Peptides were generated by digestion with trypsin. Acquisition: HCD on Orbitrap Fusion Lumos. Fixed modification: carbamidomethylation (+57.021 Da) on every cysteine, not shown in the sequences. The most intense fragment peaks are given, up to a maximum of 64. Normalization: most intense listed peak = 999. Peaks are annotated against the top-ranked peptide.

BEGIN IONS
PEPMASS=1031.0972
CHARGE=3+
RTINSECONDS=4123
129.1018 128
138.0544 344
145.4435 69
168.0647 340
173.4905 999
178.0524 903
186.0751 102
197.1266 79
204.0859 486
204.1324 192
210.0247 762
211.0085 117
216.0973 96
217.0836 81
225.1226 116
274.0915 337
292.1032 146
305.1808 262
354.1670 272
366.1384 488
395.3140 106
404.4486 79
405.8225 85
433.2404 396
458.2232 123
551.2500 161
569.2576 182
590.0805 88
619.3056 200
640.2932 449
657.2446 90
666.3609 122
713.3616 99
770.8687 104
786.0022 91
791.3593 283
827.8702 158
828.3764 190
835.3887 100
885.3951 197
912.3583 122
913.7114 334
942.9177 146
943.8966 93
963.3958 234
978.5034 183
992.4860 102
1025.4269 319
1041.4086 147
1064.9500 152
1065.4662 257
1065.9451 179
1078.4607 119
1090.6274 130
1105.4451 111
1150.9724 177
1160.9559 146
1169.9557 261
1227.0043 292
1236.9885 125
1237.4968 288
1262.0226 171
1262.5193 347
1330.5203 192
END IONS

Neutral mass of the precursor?
3090.270 Da [(m/z − 1.00728) × 3].

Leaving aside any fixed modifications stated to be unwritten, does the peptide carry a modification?
Yes, it has cyclisation to pyroglutamate on the N-terminus.

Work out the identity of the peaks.
204.1324 (y2 +GK); 305.1808 (y3 +T); 433.2404 (y5 +GA); 619.3056 (y7 +AD); 791.3593 (y9 +GD); 963.3958 (y11 +GD); 912.3583 (y18^2+); 1105.4451 (y21^2+ +EKE); 1169.9557 (y22^2+ +E); 1262.0226 (y24^2+ +AL); 225.1226 (b2 +[Gln->pyro-Glu]-QL); 354.1670 (b3 +E); 569.2576 (b5 +SQ); 640.2932 (b6 +A); 827.8702 (b14^2+); 885.3951 (b15^2+ +D); 942.9177 (b16^2+ +D); 1064.9500 (b18^2+ +ED); 1150.9724 (b20^2+ +GD); 1236.9885 (b22^2+ +GD); 129.1018 (y1-H2O); 1160.9559 (y22-H2O^2+); 551.2500 (b5-H2O); 197.1266 (a2); 1025.4269 (parent-NH3^3+); 458.2232 (internal LESQ); 828.3764 (b14^2+ iso1); 1237.4968 (b22^2+ iso1); 1262.5193 (y24^2+ iso1)

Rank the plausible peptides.
[Gln->pyro-Glu]-QLESQALEEKERDDDDEDGDGDADGATGK
Reliability: 0.99

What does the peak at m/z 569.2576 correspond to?
mz=569.2576; ion=b5; description=the first 5 residues (QLESQ), charge 1+